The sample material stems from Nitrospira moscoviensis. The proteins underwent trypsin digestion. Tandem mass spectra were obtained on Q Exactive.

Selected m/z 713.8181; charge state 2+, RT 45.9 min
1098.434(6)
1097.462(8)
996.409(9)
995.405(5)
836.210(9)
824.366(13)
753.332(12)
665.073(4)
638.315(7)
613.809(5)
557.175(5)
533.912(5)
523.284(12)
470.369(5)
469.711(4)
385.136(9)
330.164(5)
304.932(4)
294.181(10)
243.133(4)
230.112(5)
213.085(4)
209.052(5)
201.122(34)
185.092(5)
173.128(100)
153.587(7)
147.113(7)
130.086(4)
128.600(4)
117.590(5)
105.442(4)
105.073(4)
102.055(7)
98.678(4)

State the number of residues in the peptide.
13 amino acid residues.

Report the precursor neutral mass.
1425.622 Da; that is (m/z − 1.00728) times 2.

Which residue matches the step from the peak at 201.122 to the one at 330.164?
The separation is 129.042, consistent with glutamate (E) at residue mass 129.043.

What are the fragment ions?
147.113 = y1+ | 294.181 = y2+ | 523.284 = y4+ | 638.315 = y5+ | 753.332 = y6+ | 824.366 = y7+ | 996.409 = y9+ | 1097.462 = y10+ | 201.122 = b2+ | 330.164 = b3+ | 130.086 = y1-NH3+ | 173.128 = a2+ | 230.112 = int TQ | 243.133 = int LE | 102.055 = imm. E

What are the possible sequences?
SLETGDAN[Deamidated]DTQFK (confident)

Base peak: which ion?
m/z: 173.128 | Ion: a2+ | Description: the first 2 residues (SL), charge 1+, minus CO

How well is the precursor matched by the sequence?
Since the calculated m/z is 713.8203, the error works out to -3.0 ppm.